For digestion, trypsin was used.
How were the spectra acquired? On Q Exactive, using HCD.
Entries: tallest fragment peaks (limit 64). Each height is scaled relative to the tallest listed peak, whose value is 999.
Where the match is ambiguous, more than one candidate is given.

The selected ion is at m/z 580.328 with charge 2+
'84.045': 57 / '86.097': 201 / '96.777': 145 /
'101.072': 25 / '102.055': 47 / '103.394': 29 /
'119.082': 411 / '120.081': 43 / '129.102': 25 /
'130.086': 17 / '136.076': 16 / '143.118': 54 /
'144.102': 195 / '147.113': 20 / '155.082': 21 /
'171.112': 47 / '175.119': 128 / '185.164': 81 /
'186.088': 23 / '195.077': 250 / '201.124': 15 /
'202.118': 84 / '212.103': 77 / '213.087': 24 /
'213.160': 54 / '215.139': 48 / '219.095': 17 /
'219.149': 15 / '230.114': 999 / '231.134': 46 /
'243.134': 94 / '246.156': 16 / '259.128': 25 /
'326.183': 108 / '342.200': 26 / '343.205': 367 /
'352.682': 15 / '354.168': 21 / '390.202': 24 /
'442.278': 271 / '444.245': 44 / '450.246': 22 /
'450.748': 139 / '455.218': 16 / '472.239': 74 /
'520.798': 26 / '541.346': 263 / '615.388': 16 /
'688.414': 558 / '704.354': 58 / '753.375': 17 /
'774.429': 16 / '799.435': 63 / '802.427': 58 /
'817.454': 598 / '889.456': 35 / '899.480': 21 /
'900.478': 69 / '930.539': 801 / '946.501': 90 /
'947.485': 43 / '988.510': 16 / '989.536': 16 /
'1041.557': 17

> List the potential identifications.
#1 TQLEFVVPAR (99%)

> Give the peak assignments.
mz,ion
175.119,y1
246.156,y2
442.278,y4
541.346,y5
688.414,y6
930.539,y8
230.114,b2
472.239,b4
817.454,b7
520.798,y9-H2O 2+
212.103,b2-H2O
213.087,b2-NH3
455.218,b4-NH3
799.435,b7-H2O
202.118,a2
444.245,a4
215.139,int(LE-CO)
243.134,int(LE)
390.202,int(LEF)
84.045,imm. E-H2O
86.097,imm. L/I
101.072,imm. Q
102.055,imm. E
120.081,imm. F

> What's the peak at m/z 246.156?
Assignment for m/z 246.156: y2, i.e. the last 2 residues (AR), charge 1+.

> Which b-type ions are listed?
b2, b4 and b7.